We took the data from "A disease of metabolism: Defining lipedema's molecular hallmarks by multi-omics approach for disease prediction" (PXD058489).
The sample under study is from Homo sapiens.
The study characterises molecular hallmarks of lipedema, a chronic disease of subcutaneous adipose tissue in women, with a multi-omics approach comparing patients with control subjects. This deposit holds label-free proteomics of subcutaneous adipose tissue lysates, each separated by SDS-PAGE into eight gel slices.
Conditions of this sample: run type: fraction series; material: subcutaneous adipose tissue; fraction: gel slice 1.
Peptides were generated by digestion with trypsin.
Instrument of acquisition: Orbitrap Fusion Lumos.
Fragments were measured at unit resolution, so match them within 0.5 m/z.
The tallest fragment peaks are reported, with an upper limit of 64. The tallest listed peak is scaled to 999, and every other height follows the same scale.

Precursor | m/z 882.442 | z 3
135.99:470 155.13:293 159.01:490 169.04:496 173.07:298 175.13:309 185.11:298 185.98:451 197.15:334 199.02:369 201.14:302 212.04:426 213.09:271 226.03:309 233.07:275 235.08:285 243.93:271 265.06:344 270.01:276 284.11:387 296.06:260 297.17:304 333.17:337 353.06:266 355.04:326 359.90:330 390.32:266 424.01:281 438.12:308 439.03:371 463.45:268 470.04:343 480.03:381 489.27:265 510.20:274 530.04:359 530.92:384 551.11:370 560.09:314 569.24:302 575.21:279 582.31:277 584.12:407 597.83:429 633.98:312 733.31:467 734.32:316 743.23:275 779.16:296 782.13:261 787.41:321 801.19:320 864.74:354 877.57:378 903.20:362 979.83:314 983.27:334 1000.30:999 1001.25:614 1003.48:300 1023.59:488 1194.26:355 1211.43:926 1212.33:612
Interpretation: GQM[+15.9949]LLEVSYGGSPVPNPGIFFTYR
Assignment confidence: 90%
Modifications: oxidation on M3 | Chemical formula: C122H181N29O35S | Calculated mass: 2644.2996 Da | Share of listed intensity explained: 28% | Bond coverage: 10 of 23 | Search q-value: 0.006 | Source protein: Plexin-B2 (PLXNB2, O15031) | Protein positions: 957-980 | Measured neutral mass: 2644.304 Da | Order not shown by the fragments: G1-Q2, M3-E6, S8-V14, P15-N16, T22-Y23
Fragment assignments: 135.99 = Y immonium, 175.13 = y1, 185.98 = b2, 424.01 = y6^2, 439.03 = y3, 733.31 = y5, 787.41 = b7, 903.20 = y7, 979.83 = y18^2, 1000.30 = y8, 1001.25 = y8 M+1, 1211.43 = y10, 1212.33 = y10 M+1